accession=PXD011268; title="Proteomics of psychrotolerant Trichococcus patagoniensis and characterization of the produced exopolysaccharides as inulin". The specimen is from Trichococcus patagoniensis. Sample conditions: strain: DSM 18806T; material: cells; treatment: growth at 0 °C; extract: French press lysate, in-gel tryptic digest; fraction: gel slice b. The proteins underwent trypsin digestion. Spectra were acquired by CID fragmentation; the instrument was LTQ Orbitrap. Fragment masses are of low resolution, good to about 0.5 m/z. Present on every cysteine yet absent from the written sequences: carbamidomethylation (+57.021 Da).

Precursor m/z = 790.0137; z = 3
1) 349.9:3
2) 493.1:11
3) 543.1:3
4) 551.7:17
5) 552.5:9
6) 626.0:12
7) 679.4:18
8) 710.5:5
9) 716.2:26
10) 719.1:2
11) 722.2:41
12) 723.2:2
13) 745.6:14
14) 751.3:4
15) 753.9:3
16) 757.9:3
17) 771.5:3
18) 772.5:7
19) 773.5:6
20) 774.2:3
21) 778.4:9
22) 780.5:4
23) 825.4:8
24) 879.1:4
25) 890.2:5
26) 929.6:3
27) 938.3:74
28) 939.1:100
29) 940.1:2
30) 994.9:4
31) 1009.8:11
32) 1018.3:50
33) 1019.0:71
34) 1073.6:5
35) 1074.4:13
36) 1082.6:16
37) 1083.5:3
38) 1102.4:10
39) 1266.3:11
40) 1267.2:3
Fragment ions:
m/z 1102.4: y9
m/z 551.7: y9 2+
m/z 745.6: y13 2+
m/z 825.4: y14 2+
m/z 938.3: y16 2+
m/z 626.0: y16 3+
m/z 1018.3: y17 2+
m/z 679.4: y17 3+
m/z 1082.6: y18 2+
m/z 722.2: y18 3+
m/z 493.1: b4
m/z 719.1: b6
m/z 879.1: b7
m/z 1266.3: b11
m/z 1009.8: y17-NH3 2+ or y17-H2O 2+
m/z 1267.2: b11 isotope
Call: GFQCPECGNTDPQTCDVVKR (90%)
Molecular formula: C95H150N30O35S3; Calculated monoisotopic mass: 2367.0042 Da; Matched intensity: 50%; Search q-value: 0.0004; Protein: Ribonucleoside-triphosphate reductase class III catalytic subunit (C8U37_11194, A0A2T5IJN1); Position in protein: 685-704; Precursor neutral mass: 2367.019 Da